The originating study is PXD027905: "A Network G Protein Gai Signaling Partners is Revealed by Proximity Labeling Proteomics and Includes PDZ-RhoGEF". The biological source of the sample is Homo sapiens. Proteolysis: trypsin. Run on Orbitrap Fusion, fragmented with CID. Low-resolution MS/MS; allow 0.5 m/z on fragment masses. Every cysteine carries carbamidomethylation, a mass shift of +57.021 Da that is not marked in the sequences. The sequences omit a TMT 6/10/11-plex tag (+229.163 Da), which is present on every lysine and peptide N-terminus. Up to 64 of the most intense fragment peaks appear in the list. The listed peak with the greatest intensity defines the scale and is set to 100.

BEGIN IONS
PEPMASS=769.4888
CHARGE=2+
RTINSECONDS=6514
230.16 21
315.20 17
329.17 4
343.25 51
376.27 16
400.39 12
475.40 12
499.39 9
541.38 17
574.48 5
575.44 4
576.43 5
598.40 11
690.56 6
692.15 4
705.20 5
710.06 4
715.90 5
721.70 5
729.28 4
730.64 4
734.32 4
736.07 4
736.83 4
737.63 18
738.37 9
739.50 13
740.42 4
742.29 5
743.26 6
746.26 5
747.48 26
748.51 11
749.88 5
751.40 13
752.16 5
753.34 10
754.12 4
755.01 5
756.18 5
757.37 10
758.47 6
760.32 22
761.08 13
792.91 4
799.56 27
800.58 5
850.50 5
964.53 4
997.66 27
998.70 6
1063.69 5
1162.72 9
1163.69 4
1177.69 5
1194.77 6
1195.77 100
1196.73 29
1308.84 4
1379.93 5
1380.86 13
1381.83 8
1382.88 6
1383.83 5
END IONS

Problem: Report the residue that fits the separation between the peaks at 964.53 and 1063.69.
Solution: Measured gap 99.16 versus residue mass 99.07: a match to valine (V).

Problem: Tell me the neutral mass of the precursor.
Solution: The expression (m/z − 1.00728) × 2 evaluates to 1536.963 Da.

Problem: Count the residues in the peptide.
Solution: Residues: 10.

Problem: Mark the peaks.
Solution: 376.27 y1 +K; 475.40 y2 +V; 574.48 y3 +V; 799.56 y5 +PQ; 400.39 y5++; 997.66 y7 +PT; 499.39 y7++; 1195.77 y9 +PT; 598.40 y9++; 343.25 b1 +L; 541.38 b3 +PT; 739.50 b5 +PT; 964.53 b7 +PQ; 1063.69 b8 +V; 1162.72 b9 +V; 1177.69 y9-H2O; 315.20 a1; 760.32 prec-H2O++; 740.42 b5 13C; 800.58 y5 13C; 998.70 y7 13C; 1163.69 b9 13C; 1196.73 y9 13C

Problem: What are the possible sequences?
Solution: {"LPTPTPQVVK": "very strong"}

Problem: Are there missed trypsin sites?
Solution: Zero.

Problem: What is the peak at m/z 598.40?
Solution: That peak, m/z 598.40, is y9++: the last 9 residues (PTPTPQVVK), charge 2+.

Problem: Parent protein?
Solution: Isoform 4 of Microtubule-associated protein 4 (MAP4, P27816-4), residues 50 to 59.

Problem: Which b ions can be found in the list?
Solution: b1, b3, b5, b7, b8 and b9.